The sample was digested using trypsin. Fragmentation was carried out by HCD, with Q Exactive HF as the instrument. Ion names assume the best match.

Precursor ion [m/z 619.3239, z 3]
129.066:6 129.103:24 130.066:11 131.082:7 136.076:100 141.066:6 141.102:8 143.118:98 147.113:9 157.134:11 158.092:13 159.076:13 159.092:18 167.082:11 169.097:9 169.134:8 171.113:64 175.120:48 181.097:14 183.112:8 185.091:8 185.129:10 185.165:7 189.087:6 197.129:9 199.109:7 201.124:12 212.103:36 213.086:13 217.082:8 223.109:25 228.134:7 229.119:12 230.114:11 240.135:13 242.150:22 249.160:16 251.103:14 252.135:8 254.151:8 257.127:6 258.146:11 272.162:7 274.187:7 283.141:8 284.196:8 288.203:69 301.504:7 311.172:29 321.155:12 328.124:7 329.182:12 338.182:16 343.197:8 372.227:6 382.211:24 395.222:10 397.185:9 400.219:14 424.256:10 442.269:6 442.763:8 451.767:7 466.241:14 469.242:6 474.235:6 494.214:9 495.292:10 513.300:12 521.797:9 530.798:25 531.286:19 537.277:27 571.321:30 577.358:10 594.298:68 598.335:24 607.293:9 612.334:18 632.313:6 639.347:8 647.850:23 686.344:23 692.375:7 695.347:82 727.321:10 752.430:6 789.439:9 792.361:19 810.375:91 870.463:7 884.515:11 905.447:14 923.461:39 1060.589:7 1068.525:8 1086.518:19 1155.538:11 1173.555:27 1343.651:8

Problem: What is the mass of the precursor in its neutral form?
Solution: It is 1854.950 Da, since (m/z − 1.00728) × 3 gives that value.

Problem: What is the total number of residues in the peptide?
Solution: Peptide length = 18 residues.

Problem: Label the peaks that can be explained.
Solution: 175.120 [y1 +R]; 338.182 [y2 +Y]; 466.241 [y3 +Q]; 537.277 [y4 +A]; 594.298 [y5 +G]; 695.347 [y6 +T]; 810.375 [y7 +D]; 923.461 [y8 +L]; 1086.518 [y9 +Y]; 1173.555 [y10 +S]; 1343.651 [y12 +GL]; 171.113 [b2 +AV]; 242.150 [b3 +A]; 329.182 [b4 +S]; 400.219 [b5 +A]; 513.300 [b6 +L]; 158.092 [y1-NH3]; 321.155 [y2-NH3]; 792.361 [y7-H2O]; 905.447 [y8-H2O]; 1155.538 [y10-H2O]; 311.172 [b4-H2O]; 382.211 [b5-H2O]; 495.292 [b6-H2O]; 752.430 [b9-H2O]; 143.118 [a2]; 372.227 [a5]; 129.066 [int(GA)]; 131.082 [int(AS-CO)]; 141.066 [int(AS-H2O)]; 157.134 [int(AL-CO)]; 159.076 [int(AS)]; 183.112 [int(LS-H2O)]; 185.129 [int(AL)]; 189.087 [int(DT-CO)]; 201.124 [int(LS)]; 212.103 [int(ASA-H2O)]; 217.082 [int(DT)]; 223.109 [int(SY-CO)]; 229.119 [int(LD)]; 230.114 [int(ASA)]; 240.135 [int(VAS-H2O)]; 251.103 [int(SY)]; 254.151 [int(SAL-H2O)]; 257.127 [int(GAQ)]; 258.146 [int(VAS)]; 272.162 [int(SAL)]; 284.196 [int(LGL)]; 343.197 [int(ASAL)]; 136.076 [Y immonium]

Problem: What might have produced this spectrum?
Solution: AVASALGLSYLDTGAQYR, 99%

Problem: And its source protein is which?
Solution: Cytidylate kinase (cmk, A0ABY6I2Z1), residues 26 to 43.

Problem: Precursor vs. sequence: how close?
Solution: We calculate m/z 619.3231, so the error is +1.2 ppm.